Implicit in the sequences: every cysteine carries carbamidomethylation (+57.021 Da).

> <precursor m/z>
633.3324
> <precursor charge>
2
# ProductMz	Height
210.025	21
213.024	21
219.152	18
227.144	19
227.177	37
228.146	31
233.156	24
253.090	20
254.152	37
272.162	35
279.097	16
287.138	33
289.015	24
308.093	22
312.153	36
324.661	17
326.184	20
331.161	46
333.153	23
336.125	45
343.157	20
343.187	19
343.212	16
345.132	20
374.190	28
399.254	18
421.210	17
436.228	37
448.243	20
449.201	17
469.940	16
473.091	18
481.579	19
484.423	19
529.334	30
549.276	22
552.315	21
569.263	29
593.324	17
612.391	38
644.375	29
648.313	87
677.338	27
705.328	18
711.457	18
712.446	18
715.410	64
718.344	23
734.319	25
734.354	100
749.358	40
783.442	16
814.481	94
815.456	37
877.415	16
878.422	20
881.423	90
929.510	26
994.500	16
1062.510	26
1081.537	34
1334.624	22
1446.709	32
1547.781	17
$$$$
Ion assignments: 549.276: y4 | 677.338: y5 +Q | 734.354: y6 +G | 881.423: y7 +F | 994.500: y8 +L | 1081.537: y9 +S | 272.162: b3 +ALS | 254.152: b3-H2O
Sequence: ALSLFGQLCEK - 0.99
Modified residues: only the fixed ones
Calculated monoisotopic mass: 1264.6486 Da
Error: +1.3 ppm
Share of listed intensity explained: 19%
Bond coverage: 6 of 10
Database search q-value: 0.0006
Order not shown by the fragments: A1-L2, L8-K11

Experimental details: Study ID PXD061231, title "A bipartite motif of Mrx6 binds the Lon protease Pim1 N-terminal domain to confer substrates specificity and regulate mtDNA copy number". Origin (species): Saccharomyces cerevisiae. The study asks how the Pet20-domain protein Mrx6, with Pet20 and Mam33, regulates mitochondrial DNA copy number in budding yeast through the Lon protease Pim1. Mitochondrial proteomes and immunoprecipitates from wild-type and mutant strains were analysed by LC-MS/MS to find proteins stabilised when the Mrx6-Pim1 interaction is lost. Experimental condition: material: mitochondria. The proteins were cleaved with trypsin. The spectra were recorded on impact II. Fragments with a clear isotope pattern were recalculated as singly charged ions.